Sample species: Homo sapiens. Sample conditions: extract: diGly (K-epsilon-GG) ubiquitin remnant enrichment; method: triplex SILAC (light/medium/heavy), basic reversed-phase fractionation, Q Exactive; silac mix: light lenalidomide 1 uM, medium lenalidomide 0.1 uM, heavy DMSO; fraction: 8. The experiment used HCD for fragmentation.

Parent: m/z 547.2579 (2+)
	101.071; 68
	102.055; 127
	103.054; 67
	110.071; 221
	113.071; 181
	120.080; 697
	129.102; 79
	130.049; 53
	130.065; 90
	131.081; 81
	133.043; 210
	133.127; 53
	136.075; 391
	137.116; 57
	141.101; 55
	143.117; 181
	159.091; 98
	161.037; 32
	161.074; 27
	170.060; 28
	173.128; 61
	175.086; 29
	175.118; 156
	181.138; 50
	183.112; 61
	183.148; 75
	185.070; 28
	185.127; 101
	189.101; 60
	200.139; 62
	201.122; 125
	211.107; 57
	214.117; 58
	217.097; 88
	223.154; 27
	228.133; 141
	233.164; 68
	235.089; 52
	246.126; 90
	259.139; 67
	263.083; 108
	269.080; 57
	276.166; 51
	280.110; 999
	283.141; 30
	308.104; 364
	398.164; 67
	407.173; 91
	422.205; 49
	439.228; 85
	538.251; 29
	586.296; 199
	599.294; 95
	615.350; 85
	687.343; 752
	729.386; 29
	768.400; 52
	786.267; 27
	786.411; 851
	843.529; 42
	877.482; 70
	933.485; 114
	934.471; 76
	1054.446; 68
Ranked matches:
1) C(cam)FVTFYTR | almost certain, 99%
PTMs: carbamidomethylation on C1
Mass error: -4.6 ppm
Explained intensity: 63%
Measured neutral mass: 1092.501 Da
Stretches of unproven order: none
Fragment matches: 120.080 -> immonium F, 133.043 -> a1, 136.075 -> immonium Y, 173.128 -> int. VT-28, 175.118 -> y1, 183.112 -> int. VT-18, 201.122 -> int. VT, 259.139 -> y2-17, 276.166 -> y2, 280.110 -> a2, 308.104 -> b2, 407.173 -> b3, 422.205 -> y3-17, 439.228 -> y3, 538.251 -> prec-18^2, 586.296 -> y4, 687.343 -> y5, 768.400 -> y6-18, 786.411 -> y6, 933.485 -> y7